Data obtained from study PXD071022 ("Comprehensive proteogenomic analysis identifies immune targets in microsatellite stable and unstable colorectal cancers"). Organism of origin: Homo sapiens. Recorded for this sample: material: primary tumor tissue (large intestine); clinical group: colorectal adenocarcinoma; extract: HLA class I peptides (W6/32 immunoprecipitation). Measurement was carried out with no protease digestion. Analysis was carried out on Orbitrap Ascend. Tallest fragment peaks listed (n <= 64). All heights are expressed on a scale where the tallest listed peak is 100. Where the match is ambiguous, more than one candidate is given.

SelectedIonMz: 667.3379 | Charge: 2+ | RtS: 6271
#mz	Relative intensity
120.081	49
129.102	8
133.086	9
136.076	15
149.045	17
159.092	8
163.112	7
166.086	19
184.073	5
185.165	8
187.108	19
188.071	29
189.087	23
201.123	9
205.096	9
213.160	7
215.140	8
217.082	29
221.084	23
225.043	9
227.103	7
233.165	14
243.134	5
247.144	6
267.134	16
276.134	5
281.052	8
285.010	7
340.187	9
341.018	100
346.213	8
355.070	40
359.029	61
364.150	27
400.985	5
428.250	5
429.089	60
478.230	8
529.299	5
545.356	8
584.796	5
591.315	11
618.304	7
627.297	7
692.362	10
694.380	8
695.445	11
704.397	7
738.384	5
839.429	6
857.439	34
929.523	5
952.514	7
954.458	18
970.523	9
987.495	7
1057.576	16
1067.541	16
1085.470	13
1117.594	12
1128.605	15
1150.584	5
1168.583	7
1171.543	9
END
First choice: SEFLYDKALTF (confidence 99%)
Modifications: none | Monoisotopic mass: 1332.6602 Da | Mass error: +0.8 ppm | Share of listed intensity explained: 33% | Bond coverage: 7 of 10 | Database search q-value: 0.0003 | From protein: Putative ATP-dependent RNA helicase DHX57 (DHX57, Q6P158) | Location: 390-400 | Order taken from the database: S1-E2, D6-A8
Peaks accounted for:
120.081 imm. F
136.076 imm. Y
166.086 y1
189.087 a2
217.082 b2
267.134 y2
364.150 b3
428.250 internal DKAL
478.230 internal YDKA
584.796 b10(2+)
694.380 y6
839.429 y7-H2O
857.439 y7
952.514 y8-H2O
954.458 b8
970.523 y8
1067.541 b9
1117.594 y9
1150.584 b10-H2O
1168.583 b10